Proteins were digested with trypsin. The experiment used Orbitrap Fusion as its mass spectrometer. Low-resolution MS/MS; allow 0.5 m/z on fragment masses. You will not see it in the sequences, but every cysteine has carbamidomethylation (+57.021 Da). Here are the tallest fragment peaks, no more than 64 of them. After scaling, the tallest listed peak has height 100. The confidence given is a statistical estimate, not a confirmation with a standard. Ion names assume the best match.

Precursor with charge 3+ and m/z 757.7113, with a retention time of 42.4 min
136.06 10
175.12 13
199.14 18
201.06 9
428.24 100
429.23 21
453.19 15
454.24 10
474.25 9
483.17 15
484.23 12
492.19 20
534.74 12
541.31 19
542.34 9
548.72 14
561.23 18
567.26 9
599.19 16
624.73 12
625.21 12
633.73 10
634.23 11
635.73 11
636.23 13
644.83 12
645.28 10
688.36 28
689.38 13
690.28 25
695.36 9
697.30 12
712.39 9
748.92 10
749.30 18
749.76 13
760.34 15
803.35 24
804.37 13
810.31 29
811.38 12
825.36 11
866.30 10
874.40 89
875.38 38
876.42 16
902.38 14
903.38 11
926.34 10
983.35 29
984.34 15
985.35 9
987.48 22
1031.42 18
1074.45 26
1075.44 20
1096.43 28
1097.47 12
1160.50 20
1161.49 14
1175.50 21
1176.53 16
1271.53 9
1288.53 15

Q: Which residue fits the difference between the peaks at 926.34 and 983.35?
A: Peak-to-peak difference 57.01; matches glycine (G), residue mass 57.02.

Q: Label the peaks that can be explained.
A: y(1) (175.12) | y(4) (428.24) | y(5) (541.31) | y(6) (688.36) | y(8) (874.40) | y(9) (987.48) | y(10) (1074.45) | y(11) (1175.50) | y(12) (1288.53) | y(12)(2+) (644.83) | b(4) (453.19) | b(6) (697.30) | b(7) (825.36) | b(8) (926.34) | b(9) (983.35) | b(9)(2+) (492.19) | b(10) (1096.43) | b(10)(2+) (548.72) | b(11)(2+) (599.19) | b(12)-18(2+) (633.73) | y(4) M+1 (429.23) | y(5) M+1 (542.34) | y(6) M+1 (689.38) | y(8) M+1 (875.38) | b(9) M+1 (984.34) | y(10) M+1 (1075.44) | b(10) M+1 (1097.47) | y(11) M+1 (1176.53)

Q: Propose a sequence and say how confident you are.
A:
  SVHEPM(ox)QTGITSIDAM(ox)IPVGR - near certain

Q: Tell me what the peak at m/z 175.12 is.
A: m/z 175.12 represents y(1), namely the last residue (R), charge 1+.

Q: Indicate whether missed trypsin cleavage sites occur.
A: No missed sites.

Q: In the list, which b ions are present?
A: b4, b6, b7, b8, b9, b10 and b11.

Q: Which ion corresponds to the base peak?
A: What appears at m/z 428.24 is y(4), namely the last 4 residues (PVGR), charge 1+.